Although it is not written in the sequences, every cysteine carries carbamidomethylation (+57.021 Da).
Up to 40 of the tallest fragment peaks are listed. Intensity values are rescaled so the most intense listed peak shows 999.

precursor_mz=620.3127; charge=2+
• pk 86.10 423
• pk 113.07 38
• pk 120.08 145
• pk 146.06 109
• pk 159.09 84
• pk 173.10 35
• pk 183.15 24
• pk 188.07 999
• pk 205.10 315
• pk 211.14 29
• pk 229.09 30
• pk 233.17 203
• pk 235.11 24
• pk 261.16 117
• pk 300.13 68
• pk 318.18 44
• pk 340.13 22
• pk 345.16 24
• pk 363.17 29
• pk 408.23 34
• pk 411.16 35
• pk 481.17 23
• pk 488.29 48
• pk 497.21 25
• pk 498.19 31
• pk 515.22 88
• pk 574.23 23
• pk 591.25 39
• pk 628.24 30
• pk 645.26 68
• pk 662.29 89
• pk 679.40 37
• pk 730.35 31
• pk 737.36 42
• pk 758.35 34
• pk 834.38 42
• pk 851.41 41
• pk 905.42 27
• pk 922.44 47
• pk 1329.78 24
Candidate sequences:
* FIFSQNNAIW (99%)
Modified residues: none; Mass error: +2.0 ppm; Share of listed intensity explained: 48%; Backbone bonds with an ion: 6 of 9; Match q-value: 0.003; Precursor neutral mass: 1238.611 Da; Residues the ladder does not order: F1-I2, S4-N6
Peaks accounted for: y1+ at 205.10, y2+ at 318.18, b2+ at 261.16, b3+ at 408.23, b6+ at 737.36, b7+ at 851.41, b8+ at 922.44, b7-NH3+ at 834.38, b8-NH3+ at 905.42, a2+ at 233.17, internal NN at 229.09, internal FS at 235.11, internal NNA at 300.13, internal FSQ-H2O at 345.16, internal FSQ at 363.17, imm L/I at 86.10, imm F at 120.08, imm W at 159.09

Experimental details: The sample: organism: Treponema phagedenis; material: cell pellet. The proteins were cleaved with trypsin. Acquisition was done on Q Exactive.